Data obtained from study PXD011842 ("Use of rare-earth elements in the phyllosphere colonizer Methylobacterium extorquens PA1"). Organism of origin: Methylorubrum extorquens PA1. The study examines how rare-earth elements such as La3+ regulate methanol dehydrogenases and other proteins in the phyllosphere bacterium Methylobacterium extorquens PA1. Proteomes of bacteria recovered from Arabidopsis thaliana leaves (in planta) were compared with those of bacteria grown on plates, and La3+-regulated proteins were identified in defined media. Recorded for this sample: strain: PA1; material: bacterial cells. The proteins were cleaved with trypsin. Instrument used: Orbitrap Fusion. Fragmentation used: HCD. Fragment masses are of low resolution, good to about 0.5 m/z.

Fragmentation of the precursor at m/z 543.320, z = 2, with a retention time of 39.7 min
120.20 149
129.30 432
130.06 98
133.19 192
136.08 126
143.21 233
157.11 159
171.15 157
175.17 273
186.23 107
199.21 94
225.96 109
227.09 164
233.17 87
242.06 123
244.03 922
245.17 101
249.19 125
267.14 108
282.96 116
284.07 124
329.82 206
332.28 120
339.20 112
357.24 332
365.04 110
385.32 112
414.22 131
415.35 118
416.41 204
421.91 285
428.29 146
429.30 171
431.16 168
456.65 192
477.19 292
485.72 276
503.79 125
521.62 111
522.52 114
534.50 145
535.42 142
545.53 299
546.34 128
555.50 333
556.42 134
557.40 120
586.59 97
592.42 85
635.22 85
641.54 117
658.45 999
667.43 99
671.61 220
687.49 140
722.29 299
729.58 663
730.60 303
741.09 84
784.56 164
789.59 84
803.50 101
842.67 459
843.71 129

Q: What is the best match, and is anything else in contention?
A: DQLAIELKR
Probability: 99%

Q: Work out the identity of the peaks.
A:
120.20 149 n/a
129.30 432 n/a
130.06 98 n/a
133.19 192 n/a
136.08 126 n/a
143.21 233 n/a
157.11 159 n/a
171.15 157 n/a
175.17 273 y1+
186.23 107 n/a
199.21 94 n/a
225.96 109 n/a
227.09 164 b2-NH3+
233.17 87 n/a
242.06 123 n/a
244.03 922 b2+
245.17 101 n/a
249.19 125 n/a
267.14 108 n/a
282.96 116 n/a
284.07 124 n/a
329.82 206 y5++
332.28 120 n/a
339.20 112 b3-H2O+
357.24 332 b3+
365.04 110 n/a
385.32 112 n/a
414.22 131 n/a
415.35 118 n/a
416.41 204 y3+
421.91 285 y7++
428.29 146 b4+
429.30 171 n/a
431.16 168 n/a
456.65 192 n/a
477.19 292 n/a
485.72 276 n/a
503.79 125 n/a
521.62 111 n/a
522.52 114 n/a
534.50 145 precursor-H2O++
535.42 142 n/a
545.53 299 y4+
546.34 128 y4+ iso1
555.50 333 n/a
556.42 134 n/a
557.40 120 n/a
586.59 97 n/a
592.42 85 n/a
635.22 85 n/a
641.54 117 n/a
658.45 999 y5+
667.43 99 n/a
671.61 220 n/a
687.49 140 n/a
722.29 299 n/a
729.58 663 y6+
730.60 303 y6+ iso1
741.09 84 n/a
784.56 164 n/a
789.59 84 n/a
803.50 101 n/a
842.67 459 y7+
843.71 129 y7+ iso1

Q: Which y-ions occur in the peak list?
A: y1, y3, y4, y5, y6 and y7.

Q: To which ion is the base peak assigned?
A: m/z 658.45, ion y5+, the last 5 residues (IELKR), charge 1+.